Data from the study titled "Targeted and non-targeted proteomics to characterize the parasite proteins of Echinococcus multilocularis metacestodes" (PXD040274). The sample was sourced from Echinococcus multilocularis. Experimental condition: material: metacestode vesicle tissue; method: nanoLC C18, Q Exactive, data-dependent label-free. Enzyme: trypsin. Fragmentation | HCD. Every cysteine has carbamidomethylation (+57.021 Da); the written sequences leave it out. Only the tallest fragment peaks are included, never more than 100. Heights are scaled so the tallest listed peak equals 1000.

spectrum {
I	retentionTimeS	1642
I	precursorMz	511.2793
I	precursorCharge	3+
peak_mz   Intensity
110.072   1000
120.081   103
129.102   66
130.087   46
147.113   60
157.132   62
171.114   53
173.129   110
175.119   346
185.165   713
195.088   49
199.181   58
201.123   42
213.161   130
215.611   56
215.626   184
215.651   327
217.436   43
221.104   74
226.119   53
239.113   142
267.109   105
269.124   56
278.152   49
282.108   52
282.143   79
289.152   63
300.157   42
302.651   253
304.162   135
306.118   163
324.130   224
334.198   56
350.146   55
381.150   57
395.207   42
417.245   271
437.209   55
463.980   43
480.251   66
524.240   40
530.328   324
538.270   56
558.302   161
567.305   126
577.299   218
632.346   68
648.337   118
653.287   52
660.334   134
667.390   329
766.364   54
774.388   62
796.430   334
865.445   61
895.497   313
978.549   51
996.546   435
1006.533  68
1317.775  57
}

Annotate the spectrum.
y1 +R at 175.12 | y2 +E at 304.16 | y3 +I at 417.25 | y4 +L at 530.33 | y5 +H at 667.39 | y5++ at 334.20 | y6 +E at 796.43 | y7 +V at 895.50 | y8 +T at 996.55 | y9++ +H at 567.31 | y11++ +GE at 660.33 | b2 +VL at 213.16 | b8 at 865.45 | b10++ +HL at 558.30 | y8-H2O at 978.55 | a2 at 185.17 | internal LG at 171.11 | internal TV-CO at 173.13 | internal TV at 201.12 | internal HT-H2O at 221.10 | internal HT at 239.11 | internal EH at 267.11 | internal LGE-H2O at 282.14 | internal LGE at 300.16 | internal GEH-H2O at 306.12 | internal GEH at 324.13 | immonium H at 110.07

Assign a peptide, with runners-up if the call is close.
- VLGEHTVEHLIER - confident

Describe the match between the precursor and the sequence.
The calculated m/z is 511.2791, so the error is +0.4 ppm.